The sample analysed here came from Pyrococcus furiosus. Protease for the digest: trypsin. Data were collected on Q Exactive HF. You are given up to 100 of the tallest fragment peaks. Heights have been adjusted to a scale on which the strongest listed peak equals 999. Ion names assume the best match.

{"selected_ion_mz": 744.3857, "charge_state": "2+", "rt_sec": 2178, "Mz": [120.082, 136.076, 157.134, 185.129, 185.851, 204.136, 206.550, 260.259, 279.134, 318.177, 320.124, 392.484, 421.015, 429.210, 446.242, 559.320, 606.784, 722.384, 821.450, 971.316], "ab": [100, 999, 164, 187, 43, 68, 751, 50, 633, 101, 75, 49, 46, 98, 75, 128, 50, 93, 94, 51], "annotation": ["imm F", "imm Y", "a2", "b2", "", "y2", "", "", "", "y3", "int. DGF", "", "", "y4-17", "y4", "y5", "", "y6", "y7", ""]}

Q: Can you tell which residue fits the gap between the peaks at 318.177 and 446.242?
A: A residue mass of 128.059, that of glutamine (Q), matches the observed gap of 128.065.

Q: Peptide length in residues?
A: Its length is 13 residues.

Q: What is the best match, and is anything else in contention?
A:
  LAYDGFVYIQNGK, 99%

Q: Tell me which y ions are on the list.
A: y2, y3, y4, y5, y6 and y7.

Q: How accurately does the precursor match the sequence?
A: The m/z should be 744.3801 in theory, so the error is +7.5 ppm.